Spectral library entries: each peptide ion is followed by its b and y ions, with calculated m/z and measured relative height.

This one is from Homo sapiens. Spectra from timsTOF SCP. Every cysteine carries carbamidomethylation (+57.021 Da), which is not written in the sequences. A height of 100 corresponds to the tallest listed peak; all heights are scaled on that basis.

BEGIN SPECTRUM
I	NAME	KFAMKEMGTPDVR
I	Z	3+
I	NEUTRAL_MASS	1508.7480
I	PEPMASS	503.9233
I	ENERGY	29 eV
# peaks
243.637 <29> "y(4)++"; 274.187 <64> "y(2)"
276.171 <8> "b(2)"; 294.161 <28> "y(5)++"
347.208 <11> "b(3)"; 368.197 <31> "b(6)++"
388.192 <31> "y(7)++"; 389.214 <38> "y(3)"
433.717 <25> "b(7)++"; 452.713 <32> "y(8)++"
462.228 <15> "b(8)++"; 478.248 <19> "b(4)"
486.267 <100> "y(4)"; 516.761 <15> "y(9)++"
561.278 <9> "b(10)++"; 582.281 <19> "y(10)++"
587.315 <35> "y(5)"; 606.343 <25> "b(5)"
617.800 <25> "y(11)++"; 618.791 <19> "b(11)++"
644.336 <42> "y(6)"; 691.334 <27> "y(12)++"
735.386 <10> "b(6)"; 775.377 <25> "y(7)"
904.419 <16> "y(8)"; 923.448 <13> "b(8)"
1032.514 <17> "y(9)"; 1163.555 <12> "y(10)"
END SPECTRUM

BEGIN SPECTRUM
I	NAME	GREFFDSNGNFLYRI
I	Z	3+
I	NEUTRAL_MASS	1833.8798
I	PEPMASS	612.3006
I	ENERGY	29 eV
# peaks
288.203 <28> "y(2)"; 319.158 <34> "b(5)++"
343.172 <21> "b(3)"; 420.188 <38> "b(7)++"
451.266 <100> "y(3)"; 490.241 <28> "b(4)"
505.720 <13> "b(9)++"; 564.350 <61> "y(4)"
637.309 <19> "b(5)"; 711.419 <30> "y(5)"
752.336 <23> "b(6)"; 839.368 <15> "b(7)"
882.483 <11> "y(7)"; 953.411 <15> "b(8)"
1010.433 <12> "b(9)"
END SPECTRUM

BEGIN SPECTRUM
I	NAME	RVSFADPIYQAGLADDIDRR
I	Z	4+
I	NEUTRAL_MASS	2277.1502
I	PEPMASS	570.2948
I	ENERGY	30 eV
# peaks
280.169 <39> "y(4)++"; 331.220 <37> "y(2)"
337.683 <43> "y(5)++"; 387.201 <50> "b(7)++"
430.715 <19> "y(7)++"; 487.257 <20> "y(8)++"
490.277 <43> "b(4)"; 515.767 <25> "y(9)++"
551.286 <31> "y(10)++"; 559.331 <29> "y(4)"
561.314 <32> "b(5)"; 615.315 <33> "y(11)++"
674.358 <11> "y(5)"; 676.341 <51> "b(6)"
696.847 <100> "y(12)++"; 753.389 <24> "y(13)++"
773.394 <11> "b(7)"; 801.915 <27> "y(14)++"
802.907 <29> "b(15)++"; 886.478 <33> "b(8)"
1049.542 <16> "b(9)"; 1101.565 <18> "y(10)"
END SPECTRUM

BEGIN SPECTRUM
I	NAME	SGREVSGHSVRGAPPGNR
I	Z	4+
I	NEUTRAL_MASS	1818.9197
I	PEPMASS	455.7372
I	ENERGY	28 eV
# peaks
301.162 <39> "b(3)"; 346.183 <42> "y(3)"
430.204 <15> "b(4)"; 443.236 <56> "y(4)"
449.212 <73> "b(9)++"; 462.262 <43> "y(9)++"
505.778 <43> "y(10)++"; 529.273 <40> "b(5)"
540.289 <100> "y(5)"; 574.308 <29> "y(11)++"
576.797 <49> "b(11)++"; 602.818 <60> "y(12)++"
605.308 <7> "b(12)++"; 616.305 <37> "b(6)"
640.826 <37> "b(13)++"; 646.334 <21> "y(13)++"
668.347 <35> "y(7)"; 673.326 <16> "b(7)"
766.390 <44> "b(16)++"
END SPECTRUM

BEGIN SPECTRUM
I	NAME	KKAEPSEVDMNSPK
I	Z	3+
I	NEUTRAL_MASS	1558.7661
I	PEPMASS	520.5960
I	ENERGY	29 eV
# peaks
244.166 <41> "y(2)"; 257.197 <27> "b(2)"
321.184 <39> "b(6)++"; 328.234 <5> "b(3)"
331.198 <61> "y(3)"; 346.158 <58> "y(6)++"
385.706 <100> "b(7)++"; 435.240 <46> "b(8)++"
445.241 <45> "y(4)"; 457.277 <52> "b(4)"
554.330 <25> "b(5)"; 558.274 <35> "b(10)++"
576.281 <45> "y(5)"; 641.362 <59> "b(6)"
691.308 <89> "y(6)"; 716.343 <33> "y(13)++"
770.404 <38> "b(7)"; 790.376 <36> "y(7)"
919.419 <15> "y(8)"; 984.500 <30> "b(9)"
1006.451 <33> "y(9)"
END SPECTRUM

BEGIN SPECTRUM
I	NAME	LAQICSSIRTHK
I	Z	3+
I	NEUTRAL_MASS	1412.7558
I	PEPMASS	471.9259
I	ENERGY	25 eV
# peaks
284.172 <31> "y(2)"; 313.187 <36> "b(3)"
371.222 <38> "y(6)++"; 385.219 <82> "y(3)"
414.738 <49> "y(7)++"; 494.753 <100> "y(8)++"
515.279 <24> "b(9)++"; 541.320 <15> "y(4)"
551.295 <77> "y(9)++"; 586.302 <46> "b(5)"
615.325 <65> "y(10)++"; 634.332 <30> "b(11)++"
650.843 <49> "y(11)++"; 654.405 <11> "y(5)"
741.437 <46> "y(6)"; 828.469 <46> "y(7)"
988.499 <25> "y(8)"; 1101.583 <18> "y(9)"
END SPECTRUM

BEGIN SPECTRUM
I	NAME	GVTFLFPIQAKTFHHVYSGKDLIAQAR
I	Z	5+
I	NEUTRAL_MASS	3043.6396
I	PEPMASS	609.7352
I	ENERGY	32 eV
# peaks
258.145 <52> "b(3)"; 336.214 <28> "y(6)++"
374.215 <12> "y(3)"; 405.213 <28> "b(4)"
445.252 <100> "y(4)"; 518.297 <30> "b(5)"
529.801 <65> "y(10)++"; 558.336 <44> "y(5)"
611.333 <48> "y(11)++"; 652.374 <57> "b(12)++"
660.867 <68> "y(12)++"; 665.366 <46> "b(6)"
671.420 <57> "y(6)"; 725.908 <82> "b(13)++"
729.397 <27> "y(13)++"; 762.419 <18> "b(7)"
786.447 <24> "y(7)"; 794.438 <48> "b(14)++"
986.032 <54> "y(17)++"; 1003.561 <48> "b(9)"
1021.550 <59> "y(18)++"; 1058.595 <6> "y(10)"
1221.659 <7> "y(11)"
END SPECTRUM

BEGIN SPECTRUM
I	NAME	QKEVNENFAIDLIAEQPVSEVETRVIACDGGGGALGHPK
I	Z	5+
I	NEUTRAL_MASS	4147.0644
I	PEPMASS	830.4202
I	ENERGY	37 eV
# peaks
244.166 <42> "y(2)"; 257.161 <61> "b(2)"
300.161 <69> "b(5)++"; 386.203 <52> "b(3)"
421.704 <87> "b(7)++"; 438.246 <45> "y(4)"
483.244 <81> "y(11)++"; 485.272 <44> "b(4)"
495.238 <50> "b(8)++"; 530.757 <52> "b(9)++"
551.330 <24> "y(5)"; 563.259 <78> "y(12)++"
587.299 <58> "b(10)++"; 598.777 <64> "y(13)++"
599.315 <100> "b(5)"; 622.367 <40> "y(6)"
644.812 <84> "b(11)++"; 655.320 <67> "y(14)++"
679.389 <18> "y(7)"; 701.354 <48> "b(12)++"
728.357 <88> "b(6)"; 736.410 <43> "y(8)"
757.896 <41> "b(13)++"; 833.428 <31> "y(17)++"
842.400 <19> "b(7)"; 850.453 <40> "y(10)"
897.949 <63> "y(18)++"; 947.484 <64> "y(19)++"
965.480 <41> "y(11)"; 989.469 <31> "b(8)"
1012.005 <61> "y(20)++"; 1055.521 <69> "y(21)++"
1060.506 <20> "b(9)"; 1125.511 <37> "y(12)"
1153.582 <65> "y(23)++"
END SPECTRUM

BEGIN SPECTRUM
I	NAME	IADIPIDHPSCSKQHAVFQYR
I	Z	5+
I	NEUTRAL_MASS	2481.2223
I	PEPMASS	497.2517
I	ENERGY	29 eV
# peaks
300.155 <64> "b(3)"; 460.741 <59> "y(7)++"
466.241 <74> "y(3)"; 613.309 <51> "y(4)"
712.378 <43> "y(5)"; 783.415 <100> "y(6)"
804.391 <85> "y(13)++"; 920.474 <38> "y(7)"
1048.532 <64> "y(8)"
END SPECTRUM

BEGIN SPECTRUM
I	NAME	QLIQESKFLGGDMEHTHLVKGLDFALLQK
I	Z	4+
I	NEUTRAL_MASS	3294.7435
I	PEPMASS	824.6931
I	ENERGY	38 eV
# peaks
242.150 <100> "b(2)"; 275.171 <37> "y(2)"
355.234 <47> "b(3)"; 360.226 <18> "y(6)++"
388.255 <22> "y(3)"; 414.235 <32> "b(7)++"
483.293 <55> "b(4)"; 487.769 <33> "b(8)++"
501.340 <72> "y(4)"; 566.840 <35> "y(10)++"
572.377 <54> "y(5)"; 612.335 <21> "b(5)"
616.374 <49> "y(11)++"; 699.367 <35> "b(6)"
719.445 <30> "y(6)"; 741.446 <29> "y(13)++"
791.969 <68> "y(14)++"; 834.472 <35> "y(7)"
857.417 <22> "b(15)++"; 860.499 <56> "y(15)++"
907.941 <44> "b(16)++"; 974.531 <18> "b(8)"
1004.578 <7> "y(9)"; 1048.054 <31> "y(18)++"
1105.075 <46> "y(20)++"; 1132.672 <24> "y(10)"
END SPECTRUM

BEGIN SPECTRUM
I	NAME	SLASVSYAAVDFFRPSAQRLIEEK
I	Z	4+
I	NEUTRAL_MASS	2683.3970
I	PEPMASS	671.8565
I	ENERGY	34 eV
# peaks
272.160 <38> "b(3)"; 276.155 <40> "y(2)"
359.193 <100> "b(4)"; 405.198 <50> "y(3)"
631.366 <57> "y(5)"; 663.878 <46> "y(11)++"
737.412 <70> "y(12)++"; 779.393 <100> "b(8)"
806.412 <48> "b(15)++"; 810.946 <72> "y(13)++"
868.460 <66> "y(14)++"; 917.994 <54> "y(15)++"
949.476 <38> "b(18)++"; 953.513 <58> "y(16)++"
986.563 <10> "y(8)"; 989.031 <41> "y(17)++"
1070.563 <51> "y(18)++"; 1114.079 <57> "y(19)++"
END SPECTRUM